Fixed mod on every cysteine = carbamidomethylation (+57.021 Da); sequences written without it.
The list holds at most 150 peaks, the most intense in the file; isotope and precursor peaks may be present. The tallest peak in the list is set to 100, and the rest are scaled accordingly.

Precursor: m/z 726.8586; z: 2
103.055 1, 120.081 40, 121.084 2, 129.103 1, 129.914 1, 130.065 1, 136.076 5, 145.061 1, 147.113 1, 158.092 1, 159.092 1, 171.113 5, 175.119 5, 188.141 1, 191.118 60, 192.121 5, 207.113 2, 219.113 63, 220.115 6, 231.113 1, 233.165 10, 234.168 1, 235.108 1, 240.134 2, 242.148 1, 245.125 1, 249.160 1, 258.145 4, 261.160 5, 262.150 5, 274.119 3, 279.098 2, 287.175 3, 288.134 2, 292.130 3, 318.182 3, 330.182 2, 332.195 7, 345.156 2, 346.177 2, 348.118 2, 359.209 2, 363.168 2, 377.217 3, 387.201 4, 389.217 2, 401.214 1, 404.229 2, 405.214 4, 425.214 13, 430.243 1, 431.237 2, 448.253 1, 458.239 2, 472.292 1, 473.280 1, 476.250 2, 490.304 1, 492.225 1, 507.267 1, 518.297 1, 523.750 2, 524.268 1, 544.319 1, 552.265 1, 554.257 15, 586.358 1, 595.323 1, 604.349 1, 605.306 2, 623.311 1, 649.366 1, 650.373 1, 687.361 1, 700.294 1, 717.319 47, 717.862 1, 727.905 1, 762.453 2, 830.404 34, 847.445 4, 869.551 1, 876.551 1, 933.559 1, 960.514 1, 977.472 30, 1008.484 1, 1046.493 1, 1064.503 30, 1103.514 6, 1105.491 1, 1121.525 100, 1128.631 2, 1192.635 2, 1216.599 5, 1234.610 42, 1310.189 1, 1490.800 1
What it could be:
  AFLGSFLYEYSR (prob. 99%)
Molecular formula: C70H97N15O19 | Theoretical neutral mass: 1451.7085 Da | Precursor mass error: -4.0 ppm | Share of listed intensity explained: 90% | Bond coverage: 10 of 11 | From protein: Albumin (ALB, P02769) | Position in protein: 348-359 | Protein's organism: Bos taurus | Cleavage: one end was not made by the enzyme | Order not fixed by the main ion series: A1-F2
Labelled peaks: 120.081 (Imm-F); 121.084 (Imm-F+i); 136.076 (Imm-Y); 145.061 (int. GS); 158.092 (y1-NH3); 171.113 (int. LG); 175.119 (y1); 191.118 (a2); 192.121 (a2+i); 207.113 (int. SF-CO); 219.113 (b2); 220.115 (b2+i); 233.165 (int. FL-CO); 234.168 (int. FL-CO+i); 235.108 (int. SF); 240.134 (int. LGS-H2O); 245.125 (y2-NH3); 258.145 (int. LGS); 261.160 (int. FL); 262.150 (y2); 274.119 (int. GSF-H2O); 292.130 (int. GSF); 318.182 (int. FLG); 332.195 (b3); 389.217 (b4); 405.214 (int. FLGS); 425.214 (y3); 448.253 (a5); 458.239 (b5-H2O); 476.250 (b5); 523.750 (y8-H2O^2); 552.265 (y9-H2O^2); 554.257 (y4); 605.306 (b6-H2O); 700.294 (y5-NH3); 717.319 (y5); 717.862 (p-H2O^2); 830.404 (y6); 977.472 (y7); 1046.493 (y8-H2O); 1064.503 (y8); 1103.514 (y9-H2O); 1121.525 (y9); 1216.599 (y10-H2O); 1234.610 (y10)

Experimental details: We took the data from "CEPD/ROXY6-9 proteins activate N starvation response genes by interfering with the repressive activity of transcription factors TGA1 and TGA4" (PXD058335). The sample was obtained from Arabidopsis thaliana. Recorded for this sample: strain: Col-0; material: root; treatment: biotin 150 µM, 1 h; extract: streptavidin pull-down of biotinylated proteins. Proteins were digested with trypsin. The instrument was Q Exactive HF. These are deconvoluted peaks, so an ion of higher charge, the precursor included, can appear at its 1+ m/z.